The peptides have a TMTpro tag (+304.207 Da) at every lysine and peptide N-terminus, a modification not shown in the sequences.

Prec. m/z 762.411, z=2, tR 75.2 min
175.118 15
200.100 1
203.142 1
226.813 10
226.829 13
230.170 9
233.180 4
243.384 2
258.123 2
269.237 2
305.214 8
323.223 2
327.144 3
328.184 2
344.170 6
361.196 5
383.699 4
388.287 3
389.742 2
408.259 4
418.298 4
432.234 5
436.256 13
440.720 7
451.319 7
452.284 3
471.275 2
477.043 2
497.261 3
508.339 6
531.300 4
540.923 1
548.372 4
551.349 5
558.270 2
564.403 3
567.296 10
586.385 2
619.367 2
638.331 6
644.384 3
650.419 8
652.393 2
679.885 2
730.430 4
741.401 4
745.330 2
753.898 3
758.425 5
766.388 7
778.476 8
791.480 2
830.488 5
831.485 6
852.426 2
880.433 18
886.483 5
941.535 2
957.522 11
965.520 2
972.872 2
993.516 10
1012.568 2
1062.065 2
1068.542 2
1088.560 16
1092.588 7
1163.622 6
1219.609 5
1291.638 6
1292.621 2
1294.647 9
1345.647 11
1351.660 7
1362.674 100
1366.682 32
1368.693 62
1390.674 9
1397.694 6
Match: MMAQNIVAWR
Estimated confidence: 0.99
Competing matches: -
Modifications: only the fixed ones | Elemental formula: C61[13C]7H111N17[15N]2O16S2 | Bonds covered: 9 of 9 | Measured neutral mass: 1522.807 Da | Stretches of unproven order: none
Peak assignments: 880.433 is b5 | 1088.560 is y9 | 175.118 is y1 | 436.256 is b1 | 957.522 is y8 | 567.296 is b2 | 993.516 is b6 | 305.214 is intact tag | 766.388 is b4 | 1092.588 is b7 | 344.170 is y2-NH3 | 1163.622 is b8 | 638.331 is b3 | 758.425 is y6 | 886.483 is y7 | 432.234 is y3 | 361.196 is y2 | 741.401 is y6-NH3 | 531.300 is y4 | 408.259 is a1 | 644.384 is y5 | 753.898 is precursor-NH3++ | 965.520 is a6
Likely co-fragmented peptide: FVVQYATDSM(ox)TSQGK, charge 3, m/z 762.73; its peaks: 451.319 is y1 | 508.339 is y2 | 551.349 is b2 | 650.419 is b3 | 778.476 is b4 | 941.535 is b5 | 1345.647 is y10

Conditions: Proteins were digested with trypsin. The mass spectrometer was Orbitrap Fusion Lumos.